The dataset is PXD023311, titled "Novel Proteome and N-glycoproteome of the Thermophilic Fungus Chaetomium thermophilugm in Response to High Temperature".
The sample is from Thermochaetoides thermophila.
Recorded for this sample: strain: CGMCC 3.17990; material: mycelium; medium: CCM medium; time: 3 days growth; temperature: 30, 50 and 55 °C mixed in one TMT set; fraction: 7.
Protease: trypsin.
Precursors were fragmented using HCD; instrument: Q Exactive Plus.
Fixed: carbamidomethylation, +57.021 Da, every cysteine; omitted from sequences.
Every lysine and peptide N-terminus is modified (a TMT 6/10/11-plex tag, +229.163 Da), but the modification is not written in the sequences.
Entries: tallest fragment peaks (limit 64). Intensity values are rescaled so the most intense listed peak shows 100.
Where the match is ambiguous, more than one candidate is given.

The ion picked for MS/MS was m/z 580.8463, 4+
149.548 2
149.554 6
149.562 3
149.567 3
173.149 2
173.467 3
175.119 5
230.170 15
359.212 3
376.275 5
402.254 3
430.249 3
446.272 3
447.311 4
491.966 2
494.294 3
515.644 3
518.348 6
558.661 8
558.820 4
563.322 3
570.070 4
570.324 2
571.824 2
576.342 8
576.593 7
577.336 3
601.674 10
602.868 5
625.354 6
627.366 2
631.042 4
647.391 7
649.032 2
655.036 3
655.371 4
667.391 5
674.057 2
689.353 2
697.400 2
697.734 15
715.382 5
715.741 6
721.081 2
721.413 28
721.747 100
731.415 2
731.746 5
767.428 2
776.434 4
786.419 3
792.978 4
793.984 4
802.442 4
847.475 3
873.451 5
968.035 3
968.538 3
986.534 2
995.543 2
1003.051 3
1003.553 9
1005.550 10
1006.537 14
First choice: AEKAEEKAEEAAK
Confidence in the match: 90%
Modified residues: only the fixed ones; Chemical formula: C90[13C]16H178N20[15N]4O32; Calculated mass: 2319.3457 Da; Backbone bonds with an ion: 11 of 12; Source protein: Meiotic expression up-regulated protein 6 PH domain-containing protein (CTHT_0073550, G0SHV9); Residues: 510-522; Precursor neutral mass: 2319.356 Da; Stretches of unproven order: A4-E5
Peak assignments: {"y1": 376.275, "y2": 447.311, "y3": 518.348, "y4": 647.391, "y5": 776.434, "y6": 847.475, "y7++": 602.868, "y8++": 667.391, "y10++": 767.428, "y11+++": 631.042, "y12+++": 674.057, "b2": 430.249, "b5++": 494.294, "b6++": 558.820, "b7+++": 491.966, "b8+++": 515.644, "b9+++": 558.661, "b10+++": 601.674, "b11+++": 625.354, "b12+++": 649.032, "prec-H2O++++": 576.342, "cleaved tag": 230.170, "prec-H2O++++ M+1": 576.593}